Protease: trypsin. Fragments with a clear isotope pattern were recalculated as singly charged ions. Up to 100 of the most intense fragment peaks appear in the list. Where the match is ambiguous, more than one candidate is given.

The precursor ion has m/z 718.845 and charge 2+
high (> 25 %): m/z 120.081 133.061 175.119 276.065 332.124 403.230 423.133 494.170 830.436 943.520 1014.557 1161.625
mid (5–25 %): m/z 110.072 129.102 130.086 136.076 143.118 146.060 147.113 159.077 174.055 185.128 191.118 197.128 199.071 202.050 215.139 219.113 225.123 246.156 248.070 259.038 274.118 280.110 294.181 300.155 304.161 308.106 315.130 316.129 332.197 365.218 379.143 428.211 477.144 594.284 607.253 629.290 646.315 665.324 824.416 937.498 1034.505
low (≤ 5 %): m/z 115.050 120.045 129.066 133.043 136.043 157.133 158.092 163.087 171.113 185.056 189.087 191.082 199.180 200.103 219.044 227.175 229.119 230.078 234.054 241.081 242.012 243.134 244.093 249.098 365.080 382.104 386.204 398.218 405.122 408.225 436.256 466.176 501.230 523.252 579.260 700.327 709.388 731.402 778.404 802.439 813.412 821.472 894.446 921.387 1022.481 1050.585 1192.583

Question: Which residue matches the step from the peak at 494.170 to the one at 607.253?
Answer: The step is 113.083; leucine or isoleucine (L/I) has residue mass 113.084 and matches it.

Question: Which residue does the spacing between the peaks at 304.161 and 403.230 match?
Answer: Gap 99.069: valine (V), residue mass 99.068.

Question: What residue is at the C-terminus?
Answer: R = arginine.

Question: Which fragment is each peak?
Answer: 175.119 is y1 +R; 304.161 is y2 +E; 403.230 is y3 +V; 646.315 is y5 +QD; 830.436 is y7 +LA; 943.520 is y8 +I; 1014.557 is y9 +A; 1161.625 is y10 +F; 276.065 is b2 +DC(cam); 423.133 is b3 +F; 494.170 is b4 +A; 607.253 is b5 +I; 158.092 is y1-NH3; 386.204 is y3-NH3; 501.230 is y4-NH3; 629.290 is y5-NH3; 700.327 is y6-NH3; 813.412 is y7-NH3; 405.122 is b3-H2O; 248.070 is a2; 466.176 is a4; 579.260 is a5; 157.133 is int AI-CO; 185.128 is int AI; 191.118 is int FA-CO; 199.180 is int IL-CO; 200.103 is int AQ; 219.113 is int FA; 227.175 is int IL; 229.119 is int VE; 244.093 is int QD; 280.110 is int C(cam)F-CO; 308.106 is int C(cam)F; 315.130 is int AQD; 332.197 is int FAI; 379.143 is int C(cam)FA; 428.211 is int LAQD; 120.081 is F immonium; 133.043 is C(cam) immonium

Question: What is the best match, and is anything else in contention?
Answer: DC(cam)FAILAQDVER, 99%

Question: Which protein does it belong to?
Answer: Exocyst complex component 7 (LOC118263296, A0A2H1X227, Spodoptera frugiperda), residues 358 to 369.

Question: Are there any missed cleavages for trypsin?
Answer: There are none.

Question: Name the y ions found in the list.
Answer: y1, y2, y3, y5, y7, y8, y9 and y10.

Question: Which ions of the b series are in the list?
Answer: b2, b3, b4 and b5.